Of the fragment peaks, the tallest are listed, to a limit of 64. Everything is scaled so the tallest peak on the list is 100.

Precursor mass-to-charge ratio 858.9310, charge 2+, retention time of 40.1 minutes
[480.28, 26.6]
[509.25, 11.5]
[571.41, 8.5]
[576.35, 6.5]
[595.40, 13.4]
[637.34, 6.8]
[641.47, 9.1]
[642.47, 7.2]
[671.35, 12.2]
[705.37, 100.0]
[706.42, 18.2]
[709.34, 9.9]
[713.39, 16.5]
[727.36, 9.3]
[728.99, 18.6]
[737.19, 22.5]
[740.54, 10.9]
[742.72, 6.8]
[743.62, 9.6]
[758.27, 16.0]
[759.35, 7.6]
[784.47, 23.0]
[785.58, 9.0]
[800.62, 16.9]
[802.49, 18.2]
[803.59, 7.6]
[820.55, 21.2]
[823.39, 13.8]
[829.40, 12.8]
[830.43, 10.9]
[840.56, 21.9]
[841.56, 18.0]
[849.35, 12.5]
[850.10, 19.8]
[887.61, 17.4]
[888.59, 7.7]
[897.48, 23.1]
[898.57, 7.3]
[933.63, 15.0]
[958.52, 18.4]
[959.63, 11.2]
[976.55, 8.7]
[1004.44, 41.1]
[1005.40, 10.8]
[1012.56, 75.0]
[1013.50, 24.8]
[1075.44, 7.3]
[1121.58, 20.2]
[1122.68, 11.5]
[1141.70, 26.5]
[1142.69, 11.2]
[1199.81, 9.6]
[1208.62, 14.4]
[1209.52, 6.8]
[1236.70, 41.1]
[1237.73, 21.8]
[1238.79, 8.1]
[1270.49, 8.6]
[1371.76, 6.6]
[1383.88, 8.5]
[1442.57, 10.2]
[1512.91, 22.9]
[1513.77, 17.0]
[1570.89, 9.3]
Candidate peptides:
1. FIDAEHALDPVYAQK - 0.99
Mods: none
Chemical formula: C79H117N19O24
Calculated monoisotopic mass: 1715.8519 Da
Bond coverage: 10 of 14
Species: Bacillus subtilis
Peptide ends: one end was not made by the enzyme
Order not shown by the fragments: F1-I2, A4-E5, P10-V11, A13-Q14
Fragment matches:
m/z 509.25: y4
m/z 571.41: y10^2+
m/z 576.35: b5
m/z 671.35: y12^2+
m/z 705.37: y6
m/z 706.42: y6 iso1
m/z 713.39: b6
m/z 728.99: y13^2+
m/z 784.47: b7
m/z 802.49: y7-18
m/z 803.59: y7-18 iso1
m/z 820.55: y7
m/z 850.10: parent-18^2+
m/z 897.48: b8
m/z 898.57: b8 iso1
m/z 933.63: y8
m/z 1004.44: y9
m/z 1005.40: y9 iso1
m/z 1012.56: b9
m/z 1013.50: b9 iso1
m/z 1141.70: y10
m/z 1142.69: y10 iso1
m/z 1208.62: b11
m/z 1209.52: b11 iso1
m/z 1371.76: b12
m/z 1570.89: b14

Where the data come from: Sample source (organism): Bacillus subtilis subsp. subtilis str. 168. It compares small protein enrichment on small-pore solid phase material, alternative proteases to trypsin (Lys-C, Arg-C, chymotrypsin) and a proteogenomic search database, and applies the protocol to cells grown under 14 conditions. Sample details: strain: 168 trp+; material: cells (intracellular proteins); extract: Lys-C digest; method: LTQ Orbitrap Elite, CID. Protease used: trypsin. Method used for fragmentation: CID. The fragment scans are low resolution (about ±0.5 m/z).